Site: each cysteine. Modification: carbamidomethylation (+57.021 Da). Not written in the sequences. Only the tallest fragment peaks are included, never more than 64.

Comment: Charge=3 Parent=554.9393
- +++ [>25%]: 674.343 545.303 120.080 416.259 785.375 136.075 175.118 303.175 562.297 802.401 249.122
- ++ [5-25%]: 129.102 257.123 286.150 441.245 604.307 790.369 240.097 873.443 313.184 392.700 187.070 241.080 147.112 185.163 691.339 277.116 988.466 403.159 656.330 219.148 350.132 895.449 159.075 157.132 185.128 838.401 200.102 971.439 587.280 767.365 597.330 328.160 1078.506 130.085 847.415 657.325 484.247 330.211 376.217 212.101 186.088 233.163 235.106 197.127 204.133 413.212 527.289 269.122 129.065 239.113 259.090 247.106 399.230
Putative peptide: LAQQYADAQEEIQR
How sure: 0.99
Precursor mass error: -2.9 ppm | Cleavages seen: 12 of 13 | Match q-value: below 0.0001 | Measured neutral mass: 1661.796 Da
Ion assignments:
Y immonium: 136.075
a2: 157.132
int(AD-CO): 159.075
y1: 175.118
b2: 185.128
int(AD): 187.070
int(AQ): 200.102
int(YA): 235.106
int(EE-H2O): 241.080
int(QQ): 257.123
int(EE): 259.090
y2-NH3: 286.150
y2: 303.175
b3: 313.184
int(AQQ): 328.160
int(YAD): 350.132
y6-H2O++: 392.700
y3-NH3: 399.230
y3: 416.259
b4: 441.245
y4-H2O: 527.289
y4: 545.303
b5-NH3: 587.280
b5: 604.307
y5-H2O: 656.330
b6-H2O: 657.325
y5: 674.343
y6-NH3: 785.375
b7: 790.369
y6: 802.401
y7: 873.443
y8: 988.466

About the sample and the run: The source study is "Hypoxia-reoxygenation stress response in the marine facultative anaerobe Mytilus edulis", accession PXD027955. Derived from Mytilus edulis. Sample details: material: digestive gland mitochondria; extract: phosphoprotein enrichment; treatment: normoxic control. Proteins were subjected to digestion with trypsin. For these measurements the instrument was Q Exactive.